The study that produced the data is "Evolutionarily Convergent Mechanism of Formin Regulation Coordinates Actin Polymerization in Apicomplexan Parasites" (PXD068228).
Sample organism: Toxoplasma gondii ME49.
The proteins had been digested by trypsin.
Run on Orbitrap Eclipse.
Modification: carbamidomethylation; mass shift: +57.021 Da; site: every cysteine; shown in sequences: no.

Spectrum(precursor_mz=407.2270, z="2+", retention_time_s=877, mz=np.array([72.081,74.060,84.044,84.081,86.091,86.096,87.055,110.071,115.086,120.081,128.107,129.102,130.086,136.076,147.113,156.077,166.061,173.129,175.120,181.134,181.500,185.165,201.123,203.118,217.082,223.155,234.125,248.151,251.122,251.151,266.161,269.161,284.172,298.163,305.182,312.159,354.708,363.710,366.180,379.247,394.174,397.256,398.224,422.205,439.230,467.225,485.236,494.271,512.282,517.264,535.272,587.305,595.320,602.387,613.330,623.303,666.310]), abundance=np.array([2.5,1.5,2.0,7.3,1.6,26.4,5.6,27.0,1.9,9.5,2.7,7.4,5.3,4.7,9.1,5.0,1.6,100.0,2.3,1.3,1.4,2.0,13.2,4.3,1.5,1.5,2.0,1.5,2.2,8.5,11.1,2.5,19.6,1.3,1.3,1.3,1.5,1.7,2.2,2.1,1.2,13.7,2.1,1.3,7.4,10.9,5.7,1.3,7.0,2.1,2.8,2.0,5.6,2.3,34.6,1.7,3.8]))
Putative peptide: SLTDIHK
Confidence in the match: near certain, 99%
Modifications: none; Calculated monoisotopic mass: 812.4392 Da; Mass error: +0.3 ppm; Bond coverage: 6 of 6; Protein's organism: Toxoplasma gondii; Order not fixed by the main ion series: none
Marked peaks: 74.060 immonium T, 84.081 immonium K-NH3, 86.096 immonium L/I, 110.071 immonium H, 129.102 y1-H2O, 130.086 y1-NH3, 147.113 y1, 173.129 a2, 201.123 b2, 217.082 TD internal, 223.155 IH-CO internal, 251.151 IH internal, 266.161 y2-H2O, 284.172 y2, 298.163 y5-H2O 2+, 354.708 y6-H2O 2+, 363.710 y6 2+, 366.180 DIH internal, 379.247 y3-H2O, 397.256 y3, 398.224 p-H2O 2+, 467.225 TDIH internal, 494.271 y4-H2O, 512.282 y4, 595.320 y5-H2O, 613.330 y5